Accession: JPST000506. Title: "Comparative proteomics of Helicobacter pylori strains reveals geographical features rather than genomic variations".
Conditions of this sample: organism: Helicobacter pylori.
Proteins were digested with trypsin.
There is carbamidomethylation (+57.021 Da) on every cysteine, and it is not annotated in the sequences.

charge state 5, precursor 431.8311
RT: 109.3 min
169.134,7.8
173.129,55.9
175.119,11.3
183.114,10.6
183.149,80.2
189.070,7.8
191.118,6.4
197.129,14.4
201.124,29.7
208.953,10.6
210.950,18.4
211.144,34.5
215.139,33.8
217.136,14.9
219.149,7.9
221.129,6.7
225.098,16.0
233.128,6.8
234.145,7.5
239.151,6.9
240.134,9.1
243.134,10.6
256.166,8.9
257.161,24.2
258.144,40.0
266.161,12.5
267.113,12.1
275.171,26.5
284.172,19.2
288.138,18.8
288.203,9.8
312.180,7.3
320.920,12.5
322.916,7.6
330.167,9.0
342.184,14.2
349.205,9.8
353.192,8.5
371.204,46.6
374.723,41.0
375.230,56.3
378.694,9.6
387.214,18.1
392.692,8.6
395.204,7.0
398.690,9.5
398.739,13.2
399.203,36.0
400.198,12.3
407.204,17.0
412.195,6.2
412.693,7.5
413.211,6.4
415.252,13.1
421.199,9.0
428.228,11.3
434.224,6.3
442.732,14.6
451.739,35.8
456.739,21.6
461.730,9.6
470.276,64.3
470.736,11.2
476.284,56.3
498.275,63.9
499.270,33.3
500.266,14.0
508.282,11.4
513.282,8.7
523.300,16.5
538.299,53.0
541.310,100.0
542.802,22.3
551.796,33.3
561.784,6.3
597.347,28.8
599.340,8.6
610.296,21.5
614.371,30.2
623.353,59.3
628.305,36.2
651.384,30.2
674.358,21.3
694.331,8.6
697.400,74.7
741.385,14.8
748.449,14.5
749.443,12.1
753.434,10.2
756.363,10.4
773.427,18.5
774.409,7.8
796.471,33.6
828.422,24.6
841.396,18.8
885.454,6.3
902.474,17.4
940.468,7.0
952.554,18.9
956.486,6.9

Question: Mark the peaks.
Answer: y2 +QK at 275.171, y6 at 674.358, y7 +V at 773.427, y7 2+ at 387.214, y8 +E at 902.474, y8 2+ at 451.739, y9 2+ +L at 508.282, y10 2+ +S at 551.796, b2 +HE at 267.113, b3 +K at 395.204, b7 2+ at 392.692, b9 +VG at 940.468, b9 2+ at 470.736, b14 2+ at 741.385, y2-H2O at 257.161, y2-NH3 at 258.144, y8-NH3 at 885.454, y8-H2O 2+ at 442.732, y9-H2O 2+ at 499.270, y11-H2O 2+ at 599.340, b9-H2O 2+ at 461.730, b11-H2O 2+ at 561.784, prec-H2O 5+ at 428.228

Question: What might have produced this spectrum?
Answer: HEKNGAFVGISLEVGRADQK
How sure: high, 98%

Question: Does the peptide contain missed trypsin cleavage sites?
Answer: The chain stayed uncut after K3 and R16, which makes 2.

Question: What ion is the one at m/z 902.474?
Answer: Peak m/z 902.474 -> y8: the last 8 residues (EVGRADQK), charge 1+.